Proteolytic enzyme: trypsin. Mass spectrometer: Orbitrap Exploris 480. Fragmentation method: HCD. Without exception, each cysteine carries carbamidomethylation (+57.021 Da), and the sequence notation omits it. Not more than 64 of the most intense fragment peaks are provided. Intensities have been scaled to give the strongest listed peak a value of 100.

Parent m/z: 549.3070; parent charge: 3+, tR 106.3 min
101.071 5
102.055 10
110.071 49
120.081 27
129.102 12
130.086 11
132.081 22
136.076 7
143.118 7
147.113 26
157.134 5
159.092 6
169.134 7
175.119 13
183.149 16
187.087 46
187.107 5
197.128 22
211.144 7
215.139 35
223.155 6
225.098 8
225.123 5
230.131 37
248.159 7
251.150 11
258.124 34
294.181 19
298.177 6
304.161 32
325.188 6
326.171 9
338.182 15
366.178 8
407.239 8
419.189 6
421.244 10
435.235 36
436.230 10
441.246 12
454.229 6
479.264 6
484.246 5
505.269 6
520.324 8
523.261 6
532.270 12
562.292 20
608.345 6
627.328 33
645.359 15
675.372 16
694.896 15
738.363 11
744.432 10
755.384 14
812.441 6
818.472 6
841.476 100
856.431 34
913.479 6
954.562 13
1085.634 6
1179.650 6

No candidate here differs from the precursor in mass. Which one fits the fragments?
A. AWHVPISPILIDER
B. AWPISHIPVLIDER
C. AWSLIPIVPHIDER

Final answer: B, AWPISHIPVLIDER.

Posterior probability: 0.99
Ions assigned: 102.055 [imm(E)]; 110.071 [imm(H)]; 159.092 [imm(W)]; 175.119 [y1]; 230.131 [a2]; 258.124 [b2]; 298.177 [internal-PIS]; 304.161 [y2]; 338.182 [internal-ISH]; 419.189 [y3]; 421.244 [y7^2+]; 435.235 [internal-PISH]; 532.270 [y4]; 645.359 [y5]; 694.896 [y12^2+]; 744.432 [y6]; 841.476 [y7]; 954.562 [y8]